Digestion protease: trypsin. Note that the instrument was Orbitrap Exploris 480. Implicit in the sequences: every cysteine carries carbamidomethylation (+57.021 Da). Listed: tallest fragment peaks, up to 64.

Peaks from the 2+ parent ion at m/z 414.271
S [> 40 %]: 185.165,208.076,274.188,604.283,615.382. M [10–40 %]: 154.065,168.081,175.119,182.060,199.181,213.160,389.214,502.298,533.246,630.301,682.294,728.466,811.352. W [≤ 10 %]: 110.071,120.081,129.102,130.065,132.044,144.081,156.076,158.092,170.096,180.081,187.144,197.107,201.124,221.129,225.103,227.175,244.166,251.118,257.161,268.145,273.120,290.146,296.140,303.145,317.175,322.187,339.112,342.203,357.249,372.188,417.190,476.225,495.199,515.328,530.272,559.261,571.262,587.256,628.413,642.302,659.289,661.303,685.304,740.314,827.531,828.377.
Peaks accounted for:
175.12  y(1) +R
274.19  y(2) +V
389.21  y(3) +D
502.30  y(4) +I
615.38  y(5) +I
728.47  y(6) +L
213.16  b(2) +VL
158.09  y(1)-NH3
257.16  y(2)-NH3
372.19  y(3)-NH3
185.17  a(2)
827.53  parent
199.18  internal LI-CO
227.18  internal LI
342.20  internal IID
Best hit: VLIIDVR [confident]
Modified residues: none; Formula: C38H70N10O10; Monoisotopic mass: 826.5276 Da; Explained intensity: 48%; Backbone bonds with an ion: 6 of 6; Measured neutral mass: 826.527 Da; Order taken from the database: none